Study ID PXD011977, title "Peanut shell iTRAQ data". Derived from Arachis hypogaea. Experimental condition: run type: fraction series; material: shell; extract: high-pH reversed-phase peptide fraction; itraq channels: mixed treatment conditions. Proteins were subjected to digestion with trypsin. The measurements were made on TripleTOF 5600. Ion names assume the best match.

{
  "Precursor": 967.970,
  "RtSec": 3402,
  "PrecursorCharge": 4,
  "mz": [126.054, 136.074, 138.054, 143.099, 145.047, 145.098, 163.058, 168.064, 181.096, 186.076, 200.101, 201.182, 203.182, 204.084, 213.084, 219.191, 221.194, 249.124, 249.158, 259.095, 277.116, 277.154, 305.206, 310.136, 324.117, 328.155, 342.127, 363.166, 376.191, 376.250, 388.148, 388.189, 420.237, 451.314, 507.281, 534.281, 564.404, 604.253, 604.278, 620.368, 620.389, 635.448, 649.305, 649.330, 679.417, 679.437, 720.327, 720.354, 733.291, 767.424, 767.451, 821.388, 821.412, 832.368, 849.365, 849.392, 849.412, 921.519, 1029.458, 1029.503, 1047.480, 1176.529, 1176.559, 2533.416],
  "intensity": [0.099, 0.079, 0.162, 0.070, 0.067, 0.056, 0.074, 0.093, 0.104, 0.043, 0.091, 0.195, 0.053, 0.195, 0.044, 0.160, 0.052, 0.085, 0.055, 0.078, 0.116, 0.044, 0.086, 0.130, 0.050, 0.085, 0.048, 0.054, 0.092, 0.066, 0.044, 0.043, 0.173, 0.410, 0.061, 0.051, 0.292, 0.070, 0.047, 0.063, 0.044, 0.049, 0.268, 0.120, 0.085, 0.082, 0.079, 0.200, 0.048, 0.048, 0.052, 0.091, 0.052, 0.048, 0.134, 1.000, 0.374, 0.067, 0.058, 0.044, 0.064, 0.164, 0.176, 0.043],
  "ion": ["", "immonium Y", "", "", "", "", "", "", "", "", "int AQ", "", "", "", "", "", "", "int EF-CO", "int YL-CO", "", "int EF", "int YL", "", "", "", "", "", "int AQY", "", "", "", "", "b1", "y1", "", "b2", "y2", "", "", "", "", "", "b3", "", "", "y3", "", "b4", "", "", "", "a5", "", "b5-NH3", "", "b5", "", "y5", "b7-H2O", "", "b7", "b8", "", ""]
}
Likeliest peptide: (itraq8)-DNDAEPTEFEETAAQYLFDLENTNQDLK(itraq8)
Certainty: strong, 90%
PTMs: an iTRAQ 8-plex tag on the N-terminus and an iTRAQ 8-plex tag on K28
Elemental formula: C154[13C]14H254N40[15N]2O62
Intensity explained: 48%
Backbone bonds with an ion: 11 of 27
Taxon: Arachis hypogaea
Neutral mass: 3867.851 Da